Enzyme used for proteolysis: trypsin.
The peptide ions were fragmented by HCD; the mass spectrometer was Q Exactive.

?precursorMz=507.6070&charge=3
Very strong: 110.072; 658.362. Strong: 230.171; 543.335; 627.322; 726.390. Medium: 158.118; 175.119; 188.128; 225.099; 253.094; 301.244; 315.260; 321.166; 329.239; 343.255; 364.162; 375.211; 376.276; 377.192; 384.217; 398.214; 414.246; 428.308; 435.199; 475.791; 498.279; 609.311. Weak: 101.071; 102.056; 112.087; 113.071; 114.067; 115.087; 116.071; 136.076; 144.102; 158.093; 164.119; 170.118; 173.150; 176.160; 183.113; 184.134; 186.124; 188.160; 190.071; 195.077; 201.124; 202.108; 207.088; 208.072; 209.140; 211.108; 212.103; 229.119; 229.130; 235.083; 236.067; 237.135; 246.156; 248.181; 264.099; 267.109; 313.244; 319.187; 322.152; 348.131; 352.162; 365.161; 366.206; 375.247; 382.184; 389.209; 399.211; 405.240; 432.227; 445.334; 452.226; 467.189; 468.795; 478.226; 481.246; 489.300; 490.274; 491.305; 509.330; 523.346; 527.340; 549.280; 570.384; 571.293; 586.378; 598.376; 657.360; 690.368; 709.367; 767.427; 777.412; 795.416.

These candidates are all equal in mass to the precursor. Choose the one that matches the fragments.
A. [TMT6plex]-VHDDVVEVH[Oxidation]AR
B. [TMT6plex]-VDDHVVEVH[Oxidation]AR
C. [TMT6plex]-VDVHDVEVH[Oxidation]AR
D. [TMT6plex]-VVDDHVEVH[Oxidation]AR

Selected: D, [TMT6plex]-VVDDHVEVH[Oxidation]AR.

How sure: very likely
Fragment assignments:
- 175.12: y1
- 246.16: y2
- 399.21: y3
- 498.28: y4
- 627.32: y5
- 726.39: y6
- 432.23: y7^2+
- 329.24: b1
- 428.31: b2
- 543.34: b3
- 658.36: b4
- 795.42: b5
- 398.21: b5^2+
- 158.09: y1-NH3
- 229.13: y2-NH3
- 382.18: y3-NH3
- 609.31: y5-H2O
- 709.37: y6-NH3
- 777.41: b5-H2O
- 389.21: b5-H2O^2+
- 301.24: a1
- 767.43: a5
- 201.12: int(VE-CO)
- 209.14: int(HV-CO)
- 211.11: int(VE-H2O)
- 225.10: int(H[Oxidation]A)
- 229.12: int(VE)
- 237.14: int(HV)
- 253.09: int(DH)
- 352.16: int(DHV)
- 467.19: int(VDDH)
- 102.06: imm E
- 110.07: imm H
- 112.09: imm R-NH3
- 230.17: tag ion